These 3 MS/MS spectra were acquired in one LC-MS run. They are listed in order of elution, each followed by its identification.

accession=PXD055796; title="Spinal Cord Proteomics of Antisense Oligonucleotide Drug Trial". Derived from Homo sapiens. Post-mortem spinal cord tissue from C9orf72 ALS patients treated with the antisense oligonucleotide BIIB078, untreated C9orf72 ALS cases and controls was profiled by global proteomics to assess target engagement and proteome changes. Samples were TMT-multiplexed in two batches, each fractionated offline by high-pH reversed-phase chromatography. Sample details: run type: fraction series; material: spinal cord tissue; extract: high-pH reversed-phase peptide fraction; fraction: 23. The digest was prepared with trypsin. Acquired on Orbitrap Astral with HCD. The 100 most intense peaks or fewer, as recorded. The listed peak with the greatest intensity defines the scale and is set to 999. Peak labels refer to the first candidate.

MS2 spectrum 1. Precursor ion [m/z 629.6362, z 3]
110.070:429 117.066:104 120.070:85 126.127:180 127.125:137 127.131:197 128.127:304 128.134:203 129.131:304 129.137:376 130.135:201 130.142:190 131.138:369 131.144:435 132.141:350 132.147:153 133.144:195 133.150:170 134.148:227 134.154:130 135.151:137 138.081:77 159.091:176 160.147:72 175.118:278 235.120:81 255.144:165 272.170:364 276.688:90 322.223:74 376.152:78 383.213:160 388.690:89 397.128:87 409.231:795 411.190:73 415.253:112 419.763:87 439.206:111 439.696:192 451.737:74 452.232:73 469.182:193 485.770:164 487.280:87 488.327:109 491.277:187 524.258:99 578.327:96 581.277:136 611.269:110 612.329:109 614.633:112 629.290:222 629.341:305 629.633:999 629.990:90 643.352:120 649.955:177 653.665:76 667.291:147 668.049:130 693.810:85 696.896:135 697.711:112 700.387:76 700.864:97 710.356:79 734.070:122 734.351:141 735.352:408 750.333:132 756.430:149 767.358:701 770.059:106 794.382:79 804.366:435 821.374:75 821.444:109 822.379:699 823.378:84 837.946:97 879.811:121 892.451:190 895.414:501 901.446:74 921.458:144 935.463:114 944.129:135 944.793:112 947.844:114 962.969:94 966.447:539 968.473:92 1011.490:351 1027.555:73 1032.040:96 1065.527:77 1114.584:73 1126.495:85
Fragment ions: 629.633: precursor+++, 409.231: y3+, 767.358: y6+, 822.379: b5+, 966.447: y8+, 895.414: y7+, 131.144: tag reporter, 804.366: b5-H2O+, 110.070: immonium H, 735.352: b4+, 129.137: tag reporter, 131.138: tag reporter, 272.170: y2+, 132.141: tag reporter, 129.131: tag reporter, 128.127: tag reporter, 175.118: y1+, 134.148: tag reporter, 128.134: tag reporter, 130.135: tag reporter, 127.131: tag reporter, 133.144: tag reporter, 439.696: y7-NH3++, 130.142: tag reporter, 491.277: b2+, 126.127: tag reporter, 159.091: immonium W, 133.150: tag reporter, 255.144: y2-NH3+, 132.147: tag reporter, 921.458: b6+, 135.151: tag reporter, 127.125: tag reporter, 581.277: y5+, 750.333: y6-NH3+, 134.154: tag reporter, 439.206: y7-H2O++, 524.258: y4+, 823.378: b5+ isotope, 235.120: internal HP, 794.382: a5+, 1065.527: y9+
ID: [+304.2071]-GEEDSVAQWGDHPR [0.99]
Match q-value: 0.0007
Protein's organism: Homo sapiens
Order not shown by the fragments: G1-E2, E3-D4

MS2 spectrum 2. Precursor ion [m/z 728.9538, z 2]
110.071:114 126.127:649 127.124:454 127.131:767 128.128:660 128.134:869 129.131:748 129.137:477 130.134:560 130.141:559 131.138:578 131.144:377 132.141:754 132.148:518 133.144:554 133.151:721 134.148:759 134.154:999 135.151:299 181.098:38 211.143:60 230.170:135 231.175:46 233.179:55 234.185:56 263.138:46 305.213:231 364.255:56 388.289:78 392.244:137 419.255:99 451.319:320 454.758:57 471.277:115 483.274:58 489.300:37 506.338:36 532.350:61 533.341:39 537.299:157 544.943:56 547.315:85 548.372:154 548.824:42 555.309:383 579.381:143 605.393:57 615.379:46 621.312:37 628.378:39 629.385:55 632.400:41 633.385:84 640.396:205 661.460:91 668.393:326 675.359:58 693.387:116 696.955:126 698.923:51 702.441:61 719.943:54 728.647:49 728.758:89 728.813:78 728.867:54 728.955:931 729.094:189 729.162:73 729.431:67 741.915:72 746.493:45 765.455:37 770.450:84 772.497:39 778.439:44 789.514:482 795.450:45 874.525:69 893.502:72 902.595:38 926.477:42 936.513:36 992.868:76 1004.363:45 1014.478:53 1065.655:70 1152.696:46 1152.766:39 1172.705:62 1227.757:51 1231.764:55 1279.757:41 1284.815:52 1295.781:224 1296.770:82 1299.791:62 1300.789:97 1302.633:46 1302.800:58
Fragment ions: 134.154: tag reporter, 728.955: precursor++, 128.134: tag reporter, 127.131: tag reporter, 134.148: tag reporter, 132.141: tag reporter, 129.131: tag reporter, 133.151: tag reporter, 128.128: tag reporter, 126.127: tag reporter, 131.138: tag reporter, 130.134: tag reporter, 130.141: tag reporter, 133.144: tag reporter, 132.148: tag reporter, 129.137: tag reporter, 127.124: tag reporter, 131.144: tag reporter, 451.319: y1+, 135.151: tag reporter, 305.213: intact tag, 419.255: b1+, 661.460: y3+, 633.385: b3+, 893.502: b5+, 532.350: b2+, 605.393: a3+, 719.943: precursor-H2O++, 615.379: b3-H2O+, 778.439: b4-H2O+
ID: [+304.2071]-NLTYPLK[+304.2071] [0.90]
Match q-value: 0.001
Protein's organism: Homo sapiens
Order not shown by the fragments: none

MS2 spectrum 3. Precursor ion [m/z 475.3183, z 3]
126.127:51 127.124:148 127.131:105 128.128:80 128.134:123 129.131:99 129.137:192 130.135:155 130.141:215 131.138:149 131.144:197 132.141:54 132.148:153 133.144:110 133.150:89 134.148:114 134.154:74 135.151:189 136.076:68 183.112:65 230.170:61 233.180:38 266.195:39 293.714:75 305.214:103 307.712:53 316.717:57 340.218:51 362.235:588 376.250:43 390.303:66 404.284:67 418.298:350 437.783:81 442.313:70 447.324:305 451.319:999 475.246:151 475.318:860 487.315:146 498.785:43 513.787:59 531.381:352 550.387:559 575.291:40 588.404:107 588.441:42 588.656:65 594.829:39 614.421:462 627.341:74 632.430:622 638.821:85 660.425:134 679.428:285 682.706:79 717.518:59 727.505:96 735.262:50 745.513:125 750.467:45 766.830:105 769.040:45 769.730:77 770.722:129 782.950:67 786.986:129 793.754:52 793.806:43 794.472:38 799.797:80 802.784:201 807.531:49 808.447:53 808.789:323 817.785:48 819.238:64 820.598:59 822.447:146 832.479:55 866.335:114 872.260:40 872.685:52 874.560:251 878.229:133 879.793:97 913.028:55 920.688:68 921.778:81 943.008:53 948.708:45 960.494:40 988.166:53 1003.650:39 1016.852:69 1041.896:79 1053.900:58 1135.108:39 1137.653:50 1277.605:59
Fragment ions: 451.319: y1+, 475.318: precursor+++, 632.430: b3+, 550.387: y2+, 614.421: b3-H2O+, 531.381: b2+, 418.298: b1+, 679.428: y3+, 874.560: b5+, 130.141: tag reporter, 131.144: tag reporter, 129.137: tag reporter, 135.151: tag reporter, 130.135: tag reporter, 132.148: tag reporter, 131.138: tag reporter, 127.124: tag reporter, 745.513: b4+, 128.134: tag reporter, 134.148: tag reporter, 133.144: tag reporter, 127.131: tag reporter, 305.214: intact tag, 129.131: tag reporter, 727.505: b4-H2O+, 133.150: tag reporter, 128.128: tag reporter, 134.154: tag reporter, 390.303: a1+, 717.518: a4+, 132.141: tag reporter, 340.218: y3++, 126.127: tag reporter
ID: [+304.2071]-ILTIEVK[+304.2071] [0.98]
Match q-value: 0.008
Protein's organism: Homo sapiens
Order not shown by the fragments: none